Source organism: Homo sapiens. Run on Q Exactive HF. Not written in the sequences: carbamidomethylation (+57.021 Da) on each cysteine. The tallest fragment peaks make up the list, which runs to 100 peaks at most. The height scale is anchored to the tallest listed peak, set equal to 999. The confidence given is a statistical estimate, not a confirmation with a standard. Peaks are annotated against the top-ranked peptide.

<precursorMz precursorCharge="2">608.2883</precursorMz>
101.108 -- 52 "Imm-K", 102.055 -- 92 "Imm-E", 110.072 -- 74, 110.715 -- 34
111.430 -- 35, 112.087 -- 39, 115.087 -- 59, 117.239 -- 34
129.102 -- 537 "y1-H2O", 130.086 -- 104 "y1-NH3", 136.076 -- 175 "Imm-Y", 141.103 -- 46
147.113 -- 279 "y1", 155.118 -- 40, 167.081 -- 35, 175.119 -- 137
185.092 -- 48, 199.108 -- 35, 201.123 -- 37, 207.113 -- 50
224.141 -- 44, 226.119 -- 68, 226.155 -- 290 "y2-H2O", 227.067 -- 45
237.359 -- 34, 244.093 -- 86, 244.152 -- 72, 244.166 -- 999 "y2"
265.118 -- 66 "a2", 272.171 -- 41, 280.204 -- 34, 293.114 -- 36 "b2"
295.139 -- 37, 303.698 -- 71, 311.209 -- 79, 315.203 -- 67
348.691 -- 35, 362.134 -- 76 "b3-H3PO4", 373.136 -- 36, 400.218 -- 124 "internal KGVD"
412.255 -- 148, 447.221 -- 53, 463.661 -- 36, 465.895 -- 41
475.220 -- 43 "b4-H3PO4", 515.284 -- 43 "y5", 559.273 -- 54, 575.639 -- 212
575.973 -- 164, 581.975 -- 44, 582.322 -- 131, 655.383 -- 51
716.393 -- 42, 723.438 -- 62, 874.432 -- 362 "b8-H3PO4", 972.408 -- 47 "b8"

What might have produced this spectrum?
* YES(ph)LKGVDPK 0.99

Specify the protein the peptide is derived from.
Large ribosomal subunit protein eL29 (RPL29, P47914), residues 29 to 38.

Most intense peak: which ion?
Assignment for m/z 244.166: y2, i.e. the last 2 residues (PK), charge 1+.

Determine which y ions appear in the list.
y1, y2 and y5.

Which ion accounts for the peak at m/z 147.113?
What appears at m/z 147.113 is y1, namely the last residue (K), charge 1+.